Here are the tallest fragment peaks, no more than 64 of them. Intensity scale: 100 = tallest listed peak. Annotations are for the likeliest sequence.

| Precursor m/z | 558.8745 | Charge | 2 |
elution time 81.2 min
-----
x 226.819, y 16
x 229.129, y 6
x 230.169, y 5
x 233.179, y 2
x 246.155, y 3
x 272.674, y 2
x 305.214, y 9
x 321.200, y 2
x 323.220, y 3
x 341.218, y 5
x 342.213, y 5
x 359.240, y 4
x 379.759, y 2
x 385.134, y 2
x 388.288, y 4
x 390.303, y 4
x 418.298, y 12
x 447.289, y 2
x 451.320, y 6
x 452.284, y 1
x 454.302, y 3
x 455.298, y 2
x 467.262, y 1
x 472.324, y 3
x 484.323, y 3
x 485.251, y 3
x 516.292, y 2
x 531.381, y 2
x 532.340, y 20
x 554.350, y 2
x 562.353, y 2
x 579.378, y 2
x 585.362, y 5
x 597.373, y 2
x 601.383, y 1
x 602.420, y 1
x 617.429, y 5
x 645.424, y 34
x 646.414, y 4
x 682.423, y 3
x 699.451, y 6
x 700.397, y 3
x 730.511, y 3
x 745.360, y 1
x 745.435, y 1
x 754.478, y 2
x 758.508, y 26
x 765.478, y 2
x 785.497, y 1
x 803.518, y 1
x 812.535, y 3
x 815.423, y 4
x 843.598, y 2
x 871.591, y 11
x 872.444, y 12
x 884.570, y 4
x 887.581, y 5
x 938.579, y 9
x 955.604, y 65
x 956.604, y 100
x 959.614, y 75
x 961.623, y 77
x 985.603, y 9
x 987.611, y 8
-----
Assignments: y2-NH3 = 229.13, y2 = 246.16, whole tag = 305.21, int(NLL) = 341.22, y3-NH3 = 342.21, y3 = 359.24, a1 = 390.30, b1 = 418.30, int(NLLL) = 454.30, y4-NH3 = 455.30, y4 = 472.32, b2 = 532.34, a3 = 617.43, b3 = 645.42, y6-NH3 = 682.42, y6 = 699.45, a4 = 730.51, b4 = 758.51, a5 = 843.60, b5 = 871.59
Rank 1: [+304.2071]-LNLLLAR
Certainty: 95%
Modifications: a TMTpro tag on the N-terminus; Elemental formula: C45[13C]7H94N12[15N]2O12; Calculated monoisotopic mass: 1115.7351 Da; Mass error: -0.6 ppm; Explained intensity: 26%; Backbone bonds with an ion: 5 of 6; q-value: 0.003; Taxon: Bdellovibrio bacteriovorus; Measured neutral mass: 1115.734 Da; Stretches of unproven order: A6-R7

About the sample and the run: The sample material stems from Bdellovibrio bacteriovorus HD100. Conditions of this sample: strain: HD100 and K-12 MG1655; material: cell pellet; genotype: wild type; medium: Ca/HEPES buffer. Proteins were digested with trypsin. Data acquired on Orbitrap Fusion Lumos.